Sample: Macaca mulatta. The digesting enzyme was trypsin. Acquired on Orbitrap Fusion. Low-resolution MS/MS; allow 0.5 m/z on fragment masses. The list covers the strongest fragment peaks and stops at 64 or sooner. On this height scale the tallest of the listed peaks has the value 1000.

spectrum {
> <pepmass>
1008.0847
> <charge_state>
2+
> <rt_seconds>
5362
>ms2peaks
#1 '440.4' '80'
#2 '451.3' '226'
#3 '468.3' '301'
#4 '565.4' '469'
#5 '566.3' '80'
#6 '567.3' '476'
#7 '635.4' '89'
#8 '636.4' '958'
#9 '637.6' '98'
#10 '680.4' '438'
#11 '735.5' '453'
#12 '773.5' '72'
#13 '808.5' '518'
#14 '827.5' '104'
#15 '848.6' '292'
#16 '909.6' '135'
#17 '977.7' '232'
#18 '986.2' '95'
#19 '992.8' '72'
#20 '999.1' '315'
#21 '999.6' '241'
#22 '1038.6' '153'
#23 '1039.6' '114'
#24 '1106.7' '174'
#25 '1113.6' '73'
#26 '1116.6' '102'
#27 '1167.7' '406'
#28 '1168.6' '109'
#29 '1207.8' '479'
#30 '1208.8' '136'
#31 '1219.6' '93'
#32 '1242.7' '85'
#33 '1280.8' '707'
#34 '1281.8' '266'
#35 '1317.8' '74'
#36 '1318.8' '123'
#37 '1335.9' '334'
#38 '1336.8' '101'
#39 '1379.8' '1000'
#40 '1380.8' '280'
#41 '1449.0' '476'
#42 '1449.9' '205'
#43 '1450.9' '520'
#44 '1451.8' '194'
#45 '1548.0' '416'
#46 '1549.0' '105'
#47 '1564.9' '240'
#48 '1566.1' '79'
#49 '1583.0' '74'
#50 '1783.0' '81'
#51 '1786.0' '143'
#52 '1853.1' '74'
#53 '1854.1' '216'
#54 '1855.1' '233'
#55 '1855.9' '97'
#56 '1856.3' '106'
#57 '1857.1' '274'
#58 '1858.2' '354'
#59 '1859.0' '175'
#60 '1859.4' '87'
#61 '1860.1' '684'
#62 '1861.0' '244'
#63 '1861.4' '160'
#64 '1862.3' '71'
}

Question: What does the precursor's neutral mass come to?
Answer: The calculation (m/z − 1.00728) × 2 returns 2014.155 Da.

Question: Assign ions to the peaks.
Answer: 451.3 -> y1, 565.4 -> y2, 636.4 -> y3, 735.5 -> y4, 848.6 -> y5, 977.7 -> y6, 1106.7 -> y7, 1207.8 -> y8, 1335.9 -> y9, 1449.0 -> y10, 1548.0 -> y11, 468.3 -> b1, 567.3 -> b2, 680.4 -> b3, 808.5 -> b4, 909.6 -> b5, 1038.6 -> b6, 1167.7 -> b7, 1280.8 -> b8, 1379.8 -> b9, 1450.9 -> b10, 1564.9 -> b11, 1317.8 -> y9-H2O, 1318.8 -> y9-NH3, 440.4 -> a1, 999.1 -> p-H2O++, 566.3 -> y2 isotope, 637.6 -> y3 isotope, 1039.6 -> b6 isotope, 1168.6 -> b7 isotope, 1208.8 -> y8 isotope, 1281.8 -> b8 isotope, 1336.8 -> y9 isotope, 1380.8 -> b9 isotope, 1449.9 -> y10 isotope, 1451.8 -> b10 isotope, 1549.0 -> y11 isotope

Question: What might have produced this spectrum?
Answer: (tmtpro)-YVLQTEELVANK(tmtpro)
Estimated confidence: secure

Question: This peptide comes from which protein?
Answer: Semenogelin-2 (SEMG2, Q95196), residues 194 to 205; it is shared, with other genes numbering 1.

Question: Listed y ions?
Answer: y1, y2, y3, y4, y5, y6, y7, y8, y9, y10 and y11.

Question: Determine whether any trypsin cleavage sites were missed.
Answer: The peptide contains none.